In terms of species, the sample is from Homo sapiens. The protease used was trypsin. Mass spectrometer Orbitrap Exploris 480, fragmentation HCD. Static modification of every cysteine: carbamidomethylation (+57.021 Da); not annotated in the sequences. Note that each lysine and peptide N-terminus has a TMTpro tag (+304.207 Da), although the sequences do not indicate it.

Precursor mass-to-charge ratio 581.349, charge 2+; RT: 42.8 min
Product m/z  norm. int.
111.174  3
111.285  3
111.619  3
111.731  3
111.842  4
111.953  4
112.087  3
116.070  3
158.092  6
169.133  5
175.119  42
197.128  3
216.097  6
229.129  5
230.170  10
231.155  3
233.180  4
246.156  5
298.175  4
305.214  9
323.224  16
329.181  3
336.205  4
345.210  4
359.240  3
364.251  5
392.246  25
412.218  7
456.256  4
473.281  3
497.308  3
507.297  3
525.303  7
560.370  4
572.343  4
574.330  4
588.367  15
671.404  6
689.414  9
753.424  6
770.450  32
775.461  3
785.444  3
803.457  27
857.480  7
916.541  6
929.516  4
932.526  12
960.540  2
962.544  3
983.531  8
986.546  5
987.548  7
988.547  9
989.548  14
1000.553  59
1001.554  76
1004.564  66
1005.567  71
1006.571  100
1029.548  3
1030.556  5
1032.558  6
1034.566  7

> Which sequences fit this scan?
SPVTNIAR (prob. 0.99)

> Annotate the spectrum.
| m/z | ion |
|---|---|
| 112.087 | imm R-NH3 |
| 158.092 | y1-NH3 |
| 175.119 | y1 |
| 229.129 | y2-NH3 |
| 246.156 | y2 |
| 298.175 | int PVT |
| 305.214 | tag ion |
| 329.181 | int TNI |
| 359.240 | y3 |
| 364.251 | a1 |
| 392.246 | b1 |
| 412.218 | int PVTN |
| 456.256 | y4-NH3 |
| 473.281 | y4 |
| 525.303 | int PVTNI |
| 560.370 | a3 |
| 572.343 | prec-H2O^2+ |
| 574.330 | y5 |
| 588.367 | b3 |
| 671.404 | b4-H2O |
| 689.414 | b4 |
| 753.424 | y7-NH3 |
| 770.450 | y7 |
| 775.461 | a5 |
| 785.444 | b5-H2O |
| 803.457 | b5 |
| 916.541 | b6 |

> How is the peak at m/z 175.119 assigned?
It is y1 at m/z 175.119: the last residue (R), charge 1+.